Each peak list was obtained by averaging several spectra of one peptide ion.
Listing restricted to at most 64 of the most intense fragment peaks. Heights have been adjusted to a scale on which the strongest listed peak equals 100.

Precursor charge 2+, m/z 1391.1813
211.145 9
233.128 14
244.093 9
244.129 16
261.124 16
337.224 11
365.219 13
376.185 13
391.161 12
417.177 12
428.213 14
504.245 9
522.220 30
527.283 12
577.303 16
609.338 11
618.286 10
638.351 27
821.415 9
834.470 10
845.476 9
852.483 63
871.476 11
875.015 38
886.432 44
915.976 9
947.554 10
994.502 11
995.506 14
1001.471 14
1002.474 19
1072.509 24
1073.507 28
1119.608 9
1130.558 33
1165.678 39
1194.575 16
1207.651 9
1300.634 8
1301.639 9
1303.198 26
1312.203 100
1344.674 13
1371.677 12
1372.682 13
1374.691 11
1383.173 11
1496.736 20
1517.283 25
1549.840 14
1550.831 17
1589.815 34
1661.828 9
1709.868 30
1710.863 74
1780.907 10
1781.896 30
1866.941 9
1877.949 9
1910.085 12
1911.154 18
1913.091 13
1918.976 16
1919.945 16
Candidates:
1) TEAITANYHAPEIAFSAPYLSEMVR - toss-up
Peak identities:
1709.868,y15
1073.507,b10 13C
1072.509,b10
1001.471,b9
994.502,y8
1780.907,y16
1866.941,b18-H2O

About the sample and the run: Species sampled: Escherichia coli. How were the ions fragmented? By HCD.